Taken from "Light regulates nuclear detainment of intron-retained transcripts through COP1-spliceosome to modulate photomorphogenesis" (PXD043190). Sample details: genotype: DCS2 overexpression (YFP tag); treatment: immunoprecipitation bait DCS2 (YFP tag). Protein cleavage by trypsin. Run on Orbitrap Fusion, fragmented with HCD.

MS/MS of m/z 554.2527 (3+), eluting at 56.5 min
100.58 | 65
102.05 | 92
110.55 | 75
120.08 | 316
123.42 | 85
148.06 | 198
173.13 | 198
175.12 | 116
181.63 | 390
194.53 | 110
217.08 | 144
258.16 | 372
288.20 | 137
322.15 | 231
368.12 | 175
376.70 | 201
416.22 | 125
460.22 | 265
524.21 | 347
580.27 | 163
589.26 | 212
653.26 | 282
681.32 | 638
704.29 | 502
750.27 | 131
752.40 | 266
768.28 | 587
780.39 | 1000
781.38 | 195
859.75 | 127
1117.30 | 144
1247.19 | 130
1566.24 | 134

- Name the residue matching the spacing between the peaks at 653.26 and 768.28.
  For a gap of 115.02, the match is aspartate (D), with residue mass 115.03.

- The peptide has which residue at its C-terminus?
  Arginine (R).

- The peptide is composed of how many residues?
  The peptide has 14 residues.

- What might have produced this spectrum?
  SLIHDDVLDESDM[+15.9949]R
ID confidence: 99%
Not ruled out: -

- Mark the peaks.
  780.39 → b7
681.32 → b6
768.28 → y6
704.29 → y6-CH4SO
258.16 → y2-CH4SO
524.21 → y4
653.26 → y5
752.40 → a7
460.22 → y4-CH4SO
322.15 → y2
589.26 → y5-CH4SO
173.13 → a2
368.12 → internal HDD
217.08 → internal ES
750.27 → y6-H2O
175.12 → y1
102.05 → immonium E

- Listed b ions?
  b6 and b7.

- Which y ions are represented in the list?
  y1, y2, y4, y5 and y6.

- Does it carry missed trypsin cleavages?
  Count: 0.

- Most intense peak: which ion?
  m/z 780.39 is identified as b7, representing the first 7 residues (SLIHDDV), charge 1+.